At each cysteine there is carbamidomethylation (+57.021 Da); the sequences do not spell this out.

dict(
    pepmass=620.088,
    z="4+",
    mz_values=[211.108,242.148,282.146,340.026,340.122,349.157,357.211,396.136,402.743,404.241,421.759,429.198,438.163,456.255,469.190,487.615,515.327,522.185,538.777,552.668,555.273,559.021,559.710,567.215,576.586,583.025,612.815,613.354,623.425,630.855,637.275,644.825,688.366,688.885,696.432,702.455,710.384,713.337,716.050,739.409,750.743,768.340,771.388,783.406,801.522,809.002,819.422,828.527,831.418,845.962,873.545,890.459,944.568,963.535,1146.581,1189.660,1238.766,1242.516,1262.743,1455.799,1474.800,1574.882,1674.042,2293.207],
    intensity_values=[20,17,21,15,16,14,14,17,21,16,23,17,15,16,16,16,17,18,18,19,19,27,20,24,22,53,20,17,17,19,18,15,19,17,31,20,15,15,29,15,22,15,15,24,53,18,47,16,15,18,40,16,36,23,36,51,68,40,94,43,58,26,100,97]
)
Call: ALFVDKDTIVN(+0.98)AVGASHDIHLLK (75%)
Interpreted peaks: y5 at 623.425, y12^2 at 630.855, y13^2 at 688.366, y20^3 at 716.050, b7-18 at 771.388, b8 at 890.459, y11 at 1189.660, y14 at 1474.800, y21 at 2293.207

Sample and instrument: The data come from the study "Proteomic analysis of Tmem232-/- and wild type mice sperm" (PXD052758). The material is from Mus musculus. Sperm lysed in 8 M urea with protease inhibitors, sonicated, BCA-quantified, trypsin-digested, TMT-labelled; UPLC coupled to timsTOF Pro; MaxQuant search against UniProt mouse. Experimental condition: material: sperm from caudal epididymis; time: 8 weeks old; multiplexed genotypes: Tmem232 knockout and wild type. Protease for the digest: trypsin. Instrument for these spectra: timsTOF Pro. Peaks come from MaxQuant's processed lists, in which most multiply charged fragments are given as 1+.